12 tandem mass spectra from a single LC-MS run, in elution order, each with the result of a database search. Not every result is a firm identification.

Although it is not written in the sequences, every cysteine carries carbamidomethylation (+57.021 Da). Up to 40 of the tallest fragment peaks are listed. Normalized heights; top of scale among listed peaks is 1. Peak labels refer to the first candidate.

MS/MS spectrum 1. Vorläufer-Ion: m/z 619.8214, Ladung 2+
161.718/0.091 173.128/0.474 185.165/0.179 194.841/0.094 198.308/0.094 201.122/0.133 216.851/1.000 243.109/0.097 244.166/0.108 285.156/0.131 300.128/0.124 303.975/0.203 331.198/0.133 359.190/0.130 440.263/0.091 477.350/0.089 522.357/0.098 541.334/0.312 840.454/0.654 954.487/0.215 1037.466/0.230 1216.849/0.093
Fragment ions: 244.166 y2 +PK | 331.198 y3 +S | 541.334 y5 +PI | 840.454 y8 +PSD | 954.487 y9 +N | 285.156 b3 +VGQ | 300.128 GQN internal
Leading candidate: VGQNPSDPISPK, 0.90

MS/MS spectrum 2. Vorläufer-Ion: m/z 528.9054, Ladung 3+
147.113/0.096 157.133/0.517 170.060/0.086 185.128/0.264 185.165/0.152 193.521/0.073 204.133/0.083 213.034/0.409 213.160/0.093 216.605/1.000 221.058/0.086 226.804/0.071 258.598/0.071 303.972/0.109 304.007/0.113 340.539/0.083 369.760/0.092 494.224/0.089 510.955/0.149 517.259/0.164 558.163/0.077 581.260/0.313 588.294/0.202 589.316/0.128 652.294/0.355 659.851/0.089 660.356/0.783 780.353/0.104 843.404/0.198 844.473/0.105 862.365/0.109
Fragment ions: 147.113 y1 +K | 494.224 y4 +EM(+15.99)A | 581.260 y5 +S | 652.294 y6 +A | 780.353 y8 +GA | 862.365 b7 | 517.259 y5-CH4SO | 588.294 y6-CH4SO
Leading candidate: WKPDYDGAASEM(+15.99)AK, 0.90

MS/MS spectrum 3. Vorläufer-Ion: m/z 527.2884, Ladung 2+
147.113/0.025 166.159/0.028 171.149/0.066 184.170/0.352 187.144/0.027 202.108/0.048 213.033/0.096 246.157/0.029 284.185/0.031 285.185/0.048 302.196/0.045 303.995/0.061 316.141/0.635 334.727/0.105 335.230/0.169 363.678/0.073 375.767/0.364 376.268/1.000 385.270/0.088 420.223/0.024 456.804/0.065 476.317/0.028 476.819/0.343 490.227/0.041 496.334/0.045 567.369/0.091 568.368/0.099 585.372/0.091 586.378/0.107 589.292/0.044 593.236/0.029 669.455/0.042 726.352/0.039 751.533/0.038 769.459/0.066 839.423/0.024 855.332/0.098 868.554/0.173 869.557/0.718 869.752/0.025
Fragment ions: 246.157 y2 +AR | 490.227 y4 +DE | 589.292 y5 +V | 726.352 y6 +H | 363.678 y6^2+ | 839.423 y7 +L | 420.223 y7^2+ | 187.144 a2
Leading candidate: LTLHVDEAR, 0.90

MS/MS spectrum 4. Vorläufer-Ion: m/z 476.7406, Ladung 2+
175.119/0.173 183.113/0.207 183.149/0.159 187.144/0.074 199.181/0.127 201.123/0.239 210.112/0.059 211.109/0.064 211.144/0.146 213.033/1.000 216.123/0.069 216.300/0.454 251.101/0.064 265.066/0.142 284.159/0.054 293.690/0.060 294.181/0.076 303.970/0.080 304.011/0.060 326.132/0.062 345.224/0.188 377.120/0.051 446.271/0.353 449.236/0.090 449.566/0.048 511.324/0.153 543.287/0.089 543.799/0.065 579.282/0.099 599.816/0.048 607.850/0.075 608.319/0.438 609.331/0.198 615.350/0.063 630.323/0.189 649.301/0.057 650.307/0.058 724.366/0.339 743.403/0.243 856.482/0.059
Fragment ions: 175.119 y1 +R | 345.224 y3 +GL | 446.271 y4 +T | 609.331 y5 +Y | 724.366 y6 +D | 211.109 b2-H2O | 326.132 b3-H2O | 201.123 a2
Leading candidate: EVDYTGLR, 0.99

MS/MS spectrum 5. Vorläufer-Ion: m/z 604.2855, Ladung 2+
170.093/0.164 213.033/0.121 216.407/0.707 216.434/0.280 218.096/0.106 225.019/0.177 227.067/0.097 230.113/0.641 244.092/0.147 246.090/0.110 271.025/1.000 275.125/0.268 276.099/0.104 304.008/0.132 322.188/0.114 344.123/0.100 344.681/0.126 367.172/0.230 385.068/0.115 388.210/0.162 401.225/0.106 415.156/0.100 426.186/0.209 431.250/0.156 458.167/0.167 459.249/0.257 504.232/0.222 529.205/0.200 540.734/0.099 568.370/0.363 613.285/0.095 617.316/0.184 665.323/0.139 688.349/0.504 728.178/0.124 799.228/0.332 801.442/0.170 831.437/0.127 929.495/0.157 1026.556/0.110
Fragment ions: 831.437 y8 | 246.090 b2 +NM | 218.096 a2
Leading candidate: NMMAAPLM(+15.99)QGK, 0.60; alternatively other, 0.40

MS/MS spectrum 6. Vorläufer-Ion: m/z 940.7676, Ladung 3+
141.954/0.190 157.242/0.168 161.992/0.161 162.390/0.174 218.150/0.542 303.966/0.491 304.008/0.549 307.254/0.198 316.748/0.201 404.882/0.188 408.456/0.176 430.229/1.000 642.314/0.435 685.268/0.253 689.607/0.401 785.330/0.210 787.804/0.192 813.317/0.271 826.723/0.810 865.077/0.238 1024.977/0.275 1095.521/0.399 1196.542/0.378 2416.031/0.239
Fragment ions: 218.150 y2 +AK | 430.229 y4 +PD | 642.314 y6 +PD | 1095.521 y10 | 685.268 b6 | 813.317 b7 +Q | 785.330 a7
Leading candidate: IDDPEDQKPEEWDKPENIPDPDAK, 0.90

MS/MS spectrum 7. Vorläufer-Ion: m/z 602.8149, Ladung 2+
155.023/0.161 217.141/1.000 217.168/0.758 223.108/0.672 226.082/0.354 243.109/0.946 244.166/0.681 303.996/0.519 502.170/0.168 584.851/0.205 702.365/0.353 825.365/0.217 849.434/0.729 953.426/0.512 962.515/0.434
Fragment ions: 244.166 y2 +PK | 702.365 y6 | 849.434 y7 +F | 962.515 y8 +I | 243.109 b2 +NQ | 226.082 b2-NH3
Leading candidate: NQIFSEEIPK, 0.90

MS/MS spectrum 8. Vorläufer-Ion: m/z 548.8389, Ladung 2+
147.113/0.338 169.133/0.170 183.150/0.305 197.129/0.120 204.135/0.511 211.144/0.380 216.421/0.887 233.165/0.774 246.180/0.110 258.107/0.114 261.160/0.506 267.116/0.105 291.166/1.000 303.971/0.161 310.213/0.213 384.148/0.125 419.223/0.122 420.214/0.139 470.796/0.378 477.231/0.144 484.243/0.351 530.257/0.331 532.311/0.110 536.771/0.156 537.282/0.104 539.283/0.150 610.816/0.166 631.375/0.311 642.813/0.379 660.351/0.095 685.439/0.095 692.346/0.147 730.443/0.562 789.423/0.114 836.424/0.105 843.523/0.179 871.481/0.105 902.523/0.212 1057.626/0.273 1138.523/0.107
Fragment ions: 147.113 y1 +K | 204.135 y2 +G | 419.223 y4 +SQ | 532.311 y5 +I | 631.375 y6 +V | 730.443 y7 +V | 843.523 y8 +L | 470.796 y9^2+ +P | 310.213 VPL internal
Leading candidate: GVPLVVISQGK, 0.99

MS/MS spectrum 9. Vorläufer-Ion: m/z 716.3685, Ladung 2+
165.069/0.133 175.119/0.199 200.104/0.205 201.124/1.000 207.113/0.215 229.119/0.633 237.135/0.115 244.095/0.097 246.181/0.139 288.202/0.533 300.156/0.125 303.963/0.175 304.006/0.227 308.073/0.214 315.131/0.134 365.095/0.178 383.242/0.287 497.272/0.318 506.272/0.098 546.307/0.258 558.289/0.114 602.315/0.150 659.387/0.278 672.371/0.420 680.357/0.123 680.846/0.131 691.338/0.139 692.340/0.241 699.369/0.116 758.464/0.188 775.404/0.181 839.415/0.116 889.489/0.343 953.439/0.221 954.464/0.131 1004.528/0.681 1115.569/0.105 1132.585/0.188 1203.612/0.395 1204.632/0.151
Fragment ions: 246.181 y2 +VK | 383.242 y3 +H | 546.307 y4 +Y | 659.387 y5 +L | 758.464 y6 +V | 889.489 y7 +M | 1004.528 y8 +D | 1132.585 y9 +Q | 1203.612 y10 +A | 602.315 y10^2+ | 229.119 b2 +DI | 300.156 b3 +A | 1115.569 y9-NH3 | 558.289 y9-NH3^2+ | 201.124 a2 | 200.104 AQ internal | 237.135 HV internal | 244.095 QD internal | 315.131 AQD internal
Leading candidate: DIAQDMVLYHVK, 0.99

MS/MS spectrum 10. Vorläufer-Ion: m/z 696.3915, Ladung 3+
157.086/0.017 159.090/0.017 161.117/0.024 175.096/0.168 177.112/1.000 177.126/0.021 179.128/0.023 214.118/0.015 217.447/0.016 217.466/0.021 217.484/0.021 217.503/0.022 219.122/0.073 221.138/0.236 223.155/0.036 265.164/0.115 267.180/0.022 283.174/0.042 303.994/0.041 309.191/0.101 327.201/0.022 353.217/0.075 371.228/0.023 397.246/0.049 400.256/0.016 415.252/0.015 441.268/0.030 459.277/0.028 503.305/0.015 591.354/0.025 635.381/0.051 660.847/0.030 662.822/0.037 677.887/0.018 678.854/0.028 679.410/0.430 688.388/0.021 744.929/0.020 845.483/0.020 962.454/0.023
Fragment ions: 400.256 y4 | 688.388 y13^2+ | 744.929 y14^2+ +I | 214.118 b2 +VN
Leading candidate: VNNASLIGIGYTQSLRPGVK, 0.60; alternatively other, 0.40

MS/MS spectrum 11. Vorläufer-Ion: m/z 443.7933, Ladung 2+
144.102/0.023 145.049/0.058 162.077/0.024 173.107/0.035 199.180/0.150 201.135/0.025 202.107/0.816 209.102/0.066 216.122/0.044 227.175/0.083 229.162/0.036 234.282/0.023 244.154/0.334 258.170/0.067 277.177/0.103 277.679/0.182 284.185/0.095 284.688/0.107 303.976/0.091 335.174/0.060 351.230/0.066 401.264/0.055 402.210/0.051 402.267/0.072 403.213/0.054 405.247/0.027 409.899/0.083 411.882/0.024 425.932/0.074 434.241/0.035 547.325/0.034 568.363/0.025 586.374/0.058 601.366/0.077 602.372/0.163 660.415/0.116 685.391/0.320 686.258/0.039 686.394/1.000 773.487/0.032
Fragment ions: 335.174 y3 +MGK | 434.241 y4 +V | 547.325 y5 +L | 660.415 y6 +I | 773.487 y7 +L | 227.175 b2 +IL | 199.180 a2
Leading candidate: ILILVMGK, 0.45; alternatively LLLIVMGK, 0.45

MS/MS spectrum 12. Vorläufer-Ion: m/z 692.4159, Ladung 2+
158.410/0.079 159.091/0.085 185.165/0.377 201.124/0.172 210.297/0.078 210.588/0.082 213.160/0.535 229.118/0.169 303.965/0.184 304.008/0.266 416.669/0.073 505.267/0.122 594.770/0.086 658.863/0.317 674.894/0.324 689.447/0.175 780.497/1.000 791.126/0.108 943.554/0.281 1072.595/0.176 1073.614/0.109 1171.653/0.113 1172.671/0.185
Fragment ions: 780.497 y7 | 943.554 y8 +Y | 1072.595 y9 +E | 1171.653 y10 +V | 213.160 b2 +LV | 185.165 a2 | 201.124 VE-CO internal | 229.118 VE internal
Leading candidate: LVVEYPPVVQIK, 0.90

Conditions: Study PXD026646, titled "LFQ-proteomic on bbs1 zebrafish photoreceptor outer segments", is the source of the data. Origin (species): Danio rerio. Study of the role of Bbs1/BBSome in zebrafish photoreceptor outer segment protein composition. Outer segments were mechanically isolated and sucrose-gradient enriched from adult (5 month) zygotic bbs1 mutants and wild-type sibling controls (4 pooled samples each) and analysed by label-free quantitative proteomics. Recorded for this sample: material: photoreceptor outer segments (retina); genotype: wild type sibling; time: adult, 5 months; extract: sucrose gradient enriched outer segments. Protease used: trypsin. Peptides were fragmented with HCD and the spectra were recorded on Q Exactive HF.